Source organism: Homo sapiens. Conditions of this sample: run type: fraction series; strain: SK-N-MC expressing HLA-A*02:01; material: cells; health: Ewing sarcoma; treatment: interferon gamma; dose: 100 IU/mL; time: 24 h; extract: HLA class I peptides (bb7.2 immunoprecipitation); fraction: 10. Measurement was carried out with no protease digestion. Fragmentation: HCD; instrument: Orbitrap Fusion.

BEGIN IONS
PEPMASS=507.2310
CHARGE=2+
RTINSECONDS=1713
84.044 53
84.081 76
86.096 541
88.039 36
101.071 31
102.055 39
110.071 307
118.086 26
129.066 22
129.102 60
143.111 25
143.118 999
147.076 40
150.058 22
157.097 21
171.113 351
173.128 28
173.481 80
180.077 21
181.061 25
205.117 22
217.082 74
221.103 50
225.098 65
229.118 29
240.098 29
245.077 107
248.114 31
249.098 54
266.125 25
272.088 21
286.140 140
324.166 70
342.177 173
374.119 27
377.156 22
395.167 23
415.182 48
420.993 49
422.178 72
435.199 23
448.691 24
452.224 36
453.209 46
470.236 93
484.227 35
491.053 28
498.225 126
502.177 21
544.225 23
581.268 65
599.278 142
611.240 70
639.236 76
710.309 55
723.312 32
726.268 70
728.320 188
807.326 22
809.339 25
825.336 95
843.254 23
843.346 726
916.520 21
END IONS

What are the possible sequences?
GLDEEQHSV, probability 99%

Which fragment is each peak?
immonium E-H2O (84.044) | immonium L/I (86.096) | immonium D (88.039) | immonium Q (101.071) | immonium E (102.055) | immonium H (110.071) | y1 (118.086) | a2 (143.118) | b2 (171.113) | y2 (205.117) | DE-CO internal (217.082) | HS internal (225.098) | LD internal (229.118) | DE internal (245.077) | QH internal (266.125) | b3 (286.140) | y3-H2O (324.166) | y3 (342.177) | DEE internal (374.119) | EQH-H2O internal (377.156) | EQH internal (395.167) | b4 (415.182) | y7++ (422.178) | b8++ (448.691) | y4-H2O (452.224) | y4-NH3 (453.209) | y4 (470.236) | precursor-H2O++ (498.225) | DEEQ internal (502.177) | b5 (544.225) | y5-H2O (581.268) | y5 (599.278) | y6-H2O (710.309) | y6 (728.320) | b7 (809.339) | y7-H2O (825.336) | y7 (843.346)

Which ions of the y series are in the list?
y1, y2, y3, y4, y5, y6 and y7.